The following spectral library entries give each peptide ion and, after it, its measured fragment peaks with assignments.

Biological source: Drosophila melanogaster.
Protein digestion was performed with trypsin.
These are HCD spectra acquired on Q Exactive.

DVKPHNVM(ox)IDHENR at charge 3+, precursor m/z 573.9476
101.0714 70
102.0553 83 imm(E)
110.0716 364 imm(H)
120.1249 35
120.1340 30
120.1561 63
120.1847 61
120.1985 59
120.2075 40
129.0667 40
129.1023 999
130.0498 39
130.0867 49
133.0605 29
136.0753 132
147.1129 78
155.0927 37
166.0607 83
169.0968 41
175.1187 124 y(1)
187.1074 238 a(2)
207.1235 41
226.1555 35
228.1705 36
235.1191 151
252.1095 36
262.1389 44
278.1345 44 y(4)(2+)
289.1611 103 y(2)
346.1774 37 b(6)(2+)
349.1598 65 internal PHN
406.1957 35
418.2010 39 y(3)
426.1393 34
438.5502 35
438.8822 44
459.8831 38 y(11)(3+)
475.9082 35
480.5988 57
480.6898 47
480.7541 48
480.8233 41
496.9036 41
544.1958 36
552.6135 49 precursor-CH4SO(3+)
555.2653 221 y(4)
582.2825 50
609.2983 41
613.7892 45
619.2880 39
640.7951 76 y(10)(2+)
641.2947 96 y(10)(2+) isotope
657.3249 130
680.8110 46 y(11)-NH3(2+)
689.3171 106 y(11)(2+)
689.8190 120 y(11)(2+) isotope
753.3647 50 y(12)(2+)
783.3718 58 y(6)
866.4074 86 y(7)-CH4SO
965.4745 45 y(8)-CH4SO
1079.5170 80 y(9)-CH4SO
1143.5056 42 y(9)
1262.0355 39
1620.6417 36
Probability: 99%

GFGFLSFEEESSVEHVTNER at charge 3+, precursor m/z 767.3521
102.0554 78 imm(E)
110.0715 75 imm(H)
120.0809 999 imm(F)
129.1023 80
136.0756 232
147.1128 65
159.0916 59
169.1330 85
173.1283 106 internal LS-CO
175.1189 110 y(1)
177.1021 669 a(2)
201.1232 132 internal LS
205.0969 376 b(2)
207.1128 170 internal SF-CO
229.1150 53
233.1650 77
235.1074 130 internal SF
237.1220 85
241.0809 74 internal EE-H2O
248.1600 61
249.1225 50 internal FE-CO
259.0909 76 internal EE
262.1182 381 b(3)
268.0924 125
273.1593 63
277.1180 80 internal FE
279.1497 55
286.1026 258
307.1433 86
330.1807 80
363.1801 49
364.1558 71
375.2028 53
381.1914 207 a(4)
409.1877 53 b(4)
418.2033 80 y(3)
462.2914 90
485.2442 50
494.2748 85
519.2514 316 y(4)
579.2817 82 y(10)(2+)
618.3209 188 y(5)
643.8003 53 y(11)(2+)
708.3237 111 y(12)(2+)
755.3787 278 y(6)
763.4559 65
763.8367 56 y(13)-H2O(2+)
772.8413 100 y(13)(2+)
846.3792 124 y(14)(2+)
850.4878 196
851.4641 89
884.4209 298 y(7)
889.8944 222 y(15)(2+)
946.4344 94 y(16)(2+)
970.9468 65
981.5279 126
983.4922 112 y(8)
1068.5602 263
1070.5243 144 y(9)
1157.5521 202 y(10)
1231.6263 80
1286.5948 128 y(11)
1415.6431 107 y(12)
1544.6794 55 y(13)
Probability: 99%